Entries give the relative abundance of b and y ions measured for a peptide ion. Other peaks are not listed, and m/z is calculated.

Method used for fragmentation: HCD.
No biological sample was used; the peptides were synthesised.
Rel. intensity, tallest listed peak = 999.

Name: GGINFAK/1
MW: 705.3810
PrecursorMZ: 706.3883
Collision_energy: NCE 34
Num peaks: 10
147.113 410 y1
218.150 669 y2
228.134 839 b3
342.177 699 b4
365.218 999 y3
479.261 709 y4
489.246 519 b5
560.283 230 b6
592.345 70 y5
649.367 60 y6

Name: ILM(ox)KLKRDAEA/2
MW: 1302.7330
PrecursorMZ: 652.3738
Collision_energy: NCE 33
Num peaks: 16
227.175 529 b2
290.135 20 y3
308.199 30 b5(2+)
374.211 200 b3
465.772 240 y8(2+)
502.306 80 b4
539.290 999 y9(2+)
543.329 180 b9(2+)
561.263 400 y5
595.832 899 y10(2+)
607.850 500 b10(2+)
615.390 100 b5
689.358 709 y6
802.442 869 y7
930.537 819 y8
1077.572 320 y9

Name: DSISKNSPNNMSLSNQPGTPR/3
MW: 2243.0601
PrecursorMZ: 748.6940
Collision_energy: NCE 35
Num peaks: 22
175.119 599 y1
203.066 140 b2
264.150 120 y5(2+)
272.172 380 y2
316.150 70 b3
373.219 70 y3
403.182 80 b4
430.241 120 y4
472.228 40 b9(2+)
527.294 999 y5
529.249 60 b10(2+)
531.277 40 b5
594.769 40 b11(2+)
645.320 70 b6
655.352 200 y6
732.352 120 b7
769.395 230 y7
856.427 549 y8
943.448 100 b9
969.511 220 y9
1056.543 310 y10
1187.584 50 y11

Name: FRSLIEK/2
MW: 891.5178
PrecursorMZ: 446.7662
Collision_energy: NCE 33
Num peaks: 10
147.113 619 y1
252.650 10 b4(2+)
276.155 210 y2
304.177 90 b2
389.239 40 y3
391.209 150 b3
504.293 899 b4
617.377 999 b5
745.457 20 y6
746.420 769 b6

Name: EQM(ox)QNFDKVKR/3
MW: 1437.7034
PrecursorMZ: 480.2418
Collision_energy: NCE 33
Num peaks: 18
175.119 529 y1
201.645 44 y3(2+)
258.108 88 b2
265.692 470 y4(2+)
303.214 323 y2
323.206 250 y5(2+)
396.740 588 y6(2+)
402.282 485 y3
405.144 29 b3
453.761 955 y7(2+)
517.791 514 y8(2+)
530.377 338 y4
591.308 999 y9(2+)
645.404 264 y5
655.338 15 y10(2+)
792.473 118 y6
906.516 118 y7
1034.574 15 y8